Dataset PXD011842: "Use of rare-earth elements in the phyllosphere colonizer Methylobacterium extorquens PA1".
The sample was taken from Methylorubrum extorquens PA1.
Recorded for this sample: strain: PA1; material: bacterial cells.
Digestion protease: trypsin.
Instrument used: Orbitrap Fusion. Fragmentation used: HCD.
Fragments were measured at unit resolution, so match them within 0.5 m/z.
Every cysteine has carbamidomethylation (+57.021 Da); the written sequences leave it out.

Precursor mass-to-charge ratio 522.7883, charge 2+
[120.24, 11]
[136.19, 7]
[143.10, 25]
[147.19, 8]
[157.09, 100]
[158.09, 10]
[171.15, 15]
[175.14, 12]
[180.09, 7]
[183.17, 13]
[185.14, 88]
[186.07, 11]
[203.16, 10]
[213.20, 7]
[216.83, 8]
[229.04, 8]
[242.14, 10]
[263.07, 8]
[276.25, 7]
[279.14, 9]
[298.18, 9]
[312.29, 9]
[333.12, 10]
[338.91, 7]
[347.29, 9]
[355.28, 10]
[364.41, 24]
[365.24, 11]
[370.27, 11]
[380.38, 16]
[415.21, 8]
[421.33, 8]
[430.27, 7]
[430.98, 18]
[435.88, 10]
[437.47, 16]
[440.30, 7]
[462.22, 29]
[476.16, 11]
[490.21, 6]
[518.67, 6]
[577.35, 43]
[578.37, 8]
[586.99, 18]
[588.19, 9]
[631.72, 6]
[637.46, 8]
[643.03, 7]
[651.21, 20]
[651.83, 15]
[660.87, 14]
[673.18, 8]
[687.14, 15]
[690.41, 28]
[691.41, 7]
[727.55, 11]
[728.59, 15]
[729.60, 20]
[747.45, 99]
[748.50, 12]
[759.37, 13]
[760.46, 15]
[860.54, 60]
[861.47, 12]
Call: AILGLDEGTR
ID confidence: 99%
Modifications: none; Precursor mass error: +0.9 ppm; Taxon: Methylorubrum extorquens; Precursor neutral mass: 1043.562 Da; Residues the ladder does not order: A1-I2
What each peak is: {"y1+ +R": 175.14, "y2+ +T": 276.25, "y3+ +G": 333.12, "y4+ +E": 462.22, "y5+ +D": 577.35, "y6+ +L": 690.41, "y7+ +G": 747.45, "y8+ +L": 860.54, "y8++": 430.98, "b2+ +AI": 185.14, "b3+ +L": 298.18, "b4+ +G": 355.28, "a2+": 157.09, "a5+": 440.30, "y5+ iso1": 578.37, "y6+ iso1": 691.41, "y7+ iso1": 748.50, "y8+ iso1": 861.47}